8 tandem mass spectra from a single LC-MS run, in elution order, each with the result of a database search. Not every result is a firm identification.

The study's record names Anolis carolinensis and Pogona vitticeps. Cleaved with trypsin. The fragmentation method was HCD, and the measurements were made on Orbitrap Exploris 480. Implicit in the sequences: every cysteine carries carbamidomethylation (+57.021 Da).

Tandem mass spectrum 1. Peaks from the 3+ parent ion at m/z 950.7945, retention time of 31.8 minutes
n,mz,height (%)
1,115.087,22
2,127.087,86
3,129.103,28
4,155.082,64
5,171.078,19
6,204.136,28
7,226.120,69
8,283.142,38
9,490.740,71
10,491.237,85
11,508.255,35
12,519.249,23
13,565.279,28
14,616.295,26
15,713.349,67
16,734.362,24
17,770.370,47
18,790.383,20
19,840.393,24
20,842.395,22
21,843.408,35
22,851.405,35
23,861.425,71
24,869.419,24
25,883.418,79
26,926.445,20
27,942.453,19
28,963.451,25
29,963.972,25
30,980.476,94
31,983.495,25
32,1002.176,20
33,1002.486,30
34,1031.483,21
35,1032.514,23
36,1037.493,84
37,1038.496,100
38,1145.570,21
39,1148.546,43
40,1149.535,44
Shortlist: none found

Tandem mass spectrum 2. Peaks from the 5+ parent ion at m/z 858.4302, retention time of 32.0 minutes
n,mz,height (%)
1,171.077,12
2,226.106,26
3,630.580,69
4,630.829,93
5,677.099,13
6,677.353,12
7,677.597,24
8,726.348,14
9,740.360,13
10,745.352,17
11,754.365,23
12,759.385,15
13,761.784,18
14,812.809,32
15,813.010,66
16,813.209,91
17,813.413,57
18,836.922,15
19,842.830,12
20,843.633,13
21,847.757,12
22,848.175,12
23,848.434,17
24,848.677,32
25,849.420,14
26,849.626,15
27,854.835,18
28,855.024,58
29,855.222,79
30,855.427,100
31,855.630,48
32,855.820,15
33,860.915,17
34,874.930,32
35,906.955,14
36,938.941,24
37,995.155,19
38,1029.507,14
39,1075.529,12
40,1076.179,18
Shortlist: none found

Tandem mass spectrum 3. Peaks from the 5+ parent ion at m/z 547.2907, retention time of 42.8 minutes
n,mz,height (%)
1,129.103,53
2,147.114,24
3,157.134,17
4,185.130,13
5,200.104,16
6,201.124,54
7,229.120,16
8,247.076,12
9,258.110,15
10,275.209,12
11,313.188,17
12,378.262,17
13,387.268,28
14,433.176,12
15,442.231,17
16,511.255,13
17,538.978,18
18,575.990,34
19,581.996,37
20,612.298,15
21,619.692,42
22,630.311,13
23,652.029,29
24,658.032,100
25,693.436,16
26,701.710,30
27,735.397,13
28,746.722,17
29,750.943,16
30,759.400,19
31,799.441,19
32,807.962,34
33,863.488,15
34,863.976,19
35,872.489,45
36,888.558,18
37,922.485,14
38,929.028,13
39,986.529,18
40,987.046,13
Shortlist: unknown

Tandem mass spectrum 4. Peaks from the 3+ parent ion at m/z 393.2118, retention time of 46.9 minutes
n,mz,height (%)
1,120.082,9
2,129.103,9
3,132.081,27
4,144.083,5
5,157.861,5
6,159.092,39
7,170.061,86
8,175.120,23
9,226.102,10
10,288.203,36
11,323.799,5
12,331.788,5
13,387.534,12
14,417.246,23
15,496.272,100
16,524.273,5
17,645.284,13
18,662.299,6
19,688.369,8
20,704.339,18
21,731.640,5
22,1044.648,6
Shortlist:
- WFRDGVEIR | 0.98
Modifications: none
Calculated monoisotopic mass: 1176.6040 Da
Ion assignments: 496.272 = y8²⁺ | 159.092 = immonium W | 288.203 = y2 | 417.246 = y3 | 175.120 = y1 | 645.284 = b5-NH3 | 387.534 = precursor-NH3³⁺ | 120.082 = immonium F | 688.369 = y6 | 662.299 = b5

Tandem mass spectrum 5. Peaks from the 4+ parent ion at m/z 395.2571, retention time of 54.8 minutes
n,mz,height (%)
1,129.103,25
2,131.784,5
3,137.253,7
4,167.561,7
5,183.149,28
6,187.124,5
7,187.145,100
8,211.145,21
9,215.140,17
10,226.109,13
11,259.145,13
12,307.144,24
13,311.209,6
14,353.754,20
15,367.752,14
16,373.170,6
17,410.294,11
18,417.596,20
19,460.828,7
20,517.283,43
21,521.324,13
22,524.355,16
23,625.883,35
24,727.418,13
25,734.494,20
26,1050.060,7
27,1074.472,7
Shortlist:
- LTIPIKGKPIPICK | 0.75
- anything else | 0.25
Ion assignments: 187.145 = a2 | 517.283 = y4 | 625.883 = y11²⁺ | 183.149 = internal-IP-CO | 129.103 = y1-H2O | 307.144 = y2 | 211.145 = internal-IP | 417.596 = y11³⁺ | 215.140 = b2 | 524.355 = internal-PIKGK | 259.145 = y4²⁺ | 727.418 = y6

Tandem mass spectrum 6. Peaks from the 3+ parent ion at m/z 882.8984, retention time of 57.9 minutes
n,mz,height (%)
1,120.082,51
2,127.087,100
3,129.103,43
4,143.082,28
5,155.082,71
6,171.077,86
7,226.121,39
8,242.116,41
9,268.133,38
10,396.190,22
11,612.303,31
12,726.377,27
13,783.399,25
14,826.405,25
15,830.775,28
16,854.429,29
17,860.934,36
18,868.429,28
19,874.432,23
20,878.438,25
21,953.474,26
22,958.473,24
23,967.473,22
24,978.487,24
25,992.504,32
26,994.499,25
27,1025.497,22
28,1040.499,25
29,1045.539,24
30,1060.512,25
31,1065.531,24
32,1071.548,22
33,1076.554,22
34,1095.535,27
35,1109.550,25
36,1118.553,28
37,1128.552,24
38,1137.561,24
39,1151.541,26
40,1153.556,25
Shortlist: unknown

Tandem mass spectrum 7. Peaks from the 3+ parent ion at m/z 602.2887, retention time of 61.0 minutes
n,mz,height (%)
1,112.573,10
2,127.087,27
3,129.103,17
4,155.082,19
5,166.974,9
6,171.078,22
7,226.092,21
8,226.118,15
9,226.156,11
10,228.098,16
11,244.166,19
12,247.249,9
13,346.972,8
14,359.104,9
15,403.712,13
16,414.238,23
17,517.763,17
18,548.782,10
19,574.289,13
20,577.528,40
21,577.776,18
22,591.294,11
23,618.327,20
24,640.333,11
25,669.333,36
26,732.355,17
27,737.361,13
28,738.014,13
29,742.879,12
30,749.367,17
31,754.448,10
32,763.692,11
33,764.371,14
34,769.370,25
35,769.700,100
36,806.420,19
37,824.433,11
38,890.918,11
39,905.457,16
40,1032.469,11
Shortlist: no peptide assigned

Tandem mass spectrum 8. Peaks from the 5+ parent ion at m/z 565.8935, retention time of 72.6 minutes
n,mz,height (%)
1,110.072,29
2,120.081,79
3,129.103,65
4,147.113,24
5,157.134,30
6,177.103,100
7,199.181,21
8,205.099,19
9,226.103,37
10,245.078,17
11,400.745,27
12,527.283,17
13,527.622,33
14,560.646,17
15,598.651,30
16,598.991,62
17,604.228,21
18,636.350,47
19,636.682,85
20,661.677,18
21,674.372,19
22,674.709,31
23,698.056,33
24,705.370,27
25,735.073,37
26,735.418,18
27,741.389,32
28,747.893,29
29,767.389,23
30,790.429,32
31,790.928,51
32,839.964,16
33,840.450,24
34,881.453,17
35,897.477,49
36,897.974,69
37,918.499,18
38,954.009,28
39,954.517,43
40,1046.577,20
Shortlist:
- GFGTDEQAIIDVVAHRSNDQRQQIK | 0.90
Modifications: none
Calculated monoisotopic mass: 2824.4216 Da
Ion assignments: 177.103 = a2 | 636.682 = y16³⁺ iso1 | 120.081 = immonium F | 897.974 = y15²⁺ iso1 | 129.103 = y1-H2O | 598.991 = y15³⁺ iso1 | 790.928 = y13²⁺ iso1 | 897.477 = y15²⁺ | 636.350 = y16³⁺ | 954.517 = y16²⁺ iso1 | 790.429 = y13²⁺ | 598.651 = y15³⁺ | 110.072 = immonium H | 954.009 = y16²⁺ | 705.370 = y11²⁺ | 400.745 = y6²⁺ | 147.113 = y1 | 205.099 = b2 | 527.283 = y13³⁺ | 839.964 = y14²⁺